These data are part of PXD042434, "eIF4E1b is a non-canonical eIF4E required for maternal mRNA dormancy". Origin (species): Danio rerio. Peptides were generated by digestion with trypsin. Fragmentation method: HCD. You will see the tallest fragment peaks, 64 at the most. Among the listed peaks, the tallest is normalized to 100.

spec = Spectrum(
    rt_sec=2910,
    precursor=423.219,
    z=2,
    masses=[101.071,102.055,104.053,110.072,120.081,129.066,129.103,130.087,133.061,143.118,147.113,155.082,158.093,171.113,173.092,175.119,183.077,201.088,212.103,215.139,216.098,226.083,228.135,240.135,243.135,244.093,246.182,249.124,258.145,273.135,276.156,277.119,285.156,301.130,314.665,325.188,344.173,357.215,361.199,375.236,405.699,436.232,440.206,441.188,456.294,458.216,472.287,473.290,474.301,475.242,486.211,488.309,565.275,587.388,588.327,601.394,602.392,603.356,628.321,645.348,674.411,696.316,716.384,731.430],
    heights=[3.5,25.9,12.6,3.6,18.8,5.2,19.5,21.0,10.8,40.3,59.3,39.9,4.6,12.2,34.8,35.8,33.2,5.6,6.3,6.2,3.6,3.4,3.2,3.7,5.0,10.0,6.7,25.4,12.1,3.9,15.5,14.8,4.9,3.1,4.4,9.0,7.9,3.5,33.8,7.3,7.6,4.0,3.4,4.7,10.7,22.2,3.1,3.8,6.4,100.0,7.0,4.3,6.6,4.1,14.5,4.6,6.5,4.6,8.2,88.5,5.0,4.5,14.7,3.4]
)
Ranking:
  EAGLNWR, 99%
Chemical formula: C37H56N12O11; Theoretical neutral mass: 844.4192 Da; Matched intensity: 55%; Backbone bonds with an ion: 6 of 6; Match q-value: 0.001; Protein: Eukaryotic translation initiation factor 4 gamma 1-like isoform X1 (eif4g1b, A0AC58HE06); Taxon: Danio rerio; Order not shown by the fragments: none
Annotated peaks: y1 (175.119); y2 (361.199); y3 (475.242); y4 (588.327); y5 (645.348); y6 (716.384); b2 (201.088); y1-NH3 (158.093); y2-NH3 (344.173); y3-NH3 (458.216); y5-NH3 (628.321); y5-NH3++ (314.665); b2-H2O (183.077); a1 (102.055); a2 (173.092); internal-AG-CO (101.071); internal-AG (129.066); internal-GL-CO (143.118); internal-GL (171.113); internal-LN (228.135); internal-NW-CO (273.135); internal-GLN (285.156); internal-NW (301.130)